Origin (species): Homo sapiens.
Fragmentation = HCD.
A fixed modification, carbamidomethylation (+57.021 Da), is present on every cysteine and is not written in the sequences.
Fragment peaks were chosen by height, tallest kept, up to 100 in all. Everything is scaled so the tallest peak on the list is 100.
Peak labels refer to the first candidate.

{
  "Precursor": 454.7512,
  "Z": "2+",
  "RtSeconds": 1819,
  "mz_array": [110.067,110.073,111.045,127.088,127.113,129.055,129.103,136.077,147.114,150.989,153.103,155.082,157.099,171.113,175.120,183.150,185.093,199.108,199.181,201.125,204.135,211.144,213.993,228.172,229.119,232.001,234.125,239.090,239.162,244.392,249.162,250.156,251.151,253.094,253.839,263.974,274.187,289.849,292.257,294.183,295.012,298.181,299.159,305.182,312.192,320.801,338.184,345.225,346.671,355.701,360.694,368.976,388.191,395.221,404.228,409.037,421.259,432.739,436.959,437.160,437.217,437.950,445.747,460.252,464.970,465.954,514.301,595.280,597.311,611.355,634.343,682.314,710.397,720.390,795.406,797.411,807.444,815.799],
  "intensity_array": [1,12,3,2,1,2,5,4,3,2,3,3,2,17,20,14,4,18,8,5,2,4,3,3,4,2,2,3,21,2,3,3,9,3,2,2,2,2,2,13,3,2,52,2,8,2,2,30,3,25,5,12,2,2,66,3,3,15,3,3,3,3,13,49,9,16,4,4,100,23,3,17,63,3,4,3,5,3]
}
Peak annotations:
y5: 597.311
y7²⁺: 404.228
y6: 710.397
y5²⁺: 299.159
y4: 460.252
y3: 345.225
y6²⁺: 355.701
y1: 175.120
b2: 199.108
a2: 171.113
internal-PL-CO: 183.150
b3-H2O: 294.183
precursor-H2O²⁺: 445.747
imm H: 110.073
internal-LH: 251.151
b3: 312.192
y7: 807.444
internal-PL: 211.144
internal-HD: 253.094
internal-LHDA: 437.217
y2: 274.187
y7-H2O²⁺: 395.221
Top candidate: TPLHDAVR
Confidence: 99%
Chemical formula: C39H65N13O12 | Monoisotopic mass: 907.4876 Da | From protein: Ankyrin repeat domain-containing protein 1 (ANKRD1, Q15327) | Organism: Homo sapiens | Measured neutral mass: 907.488 Da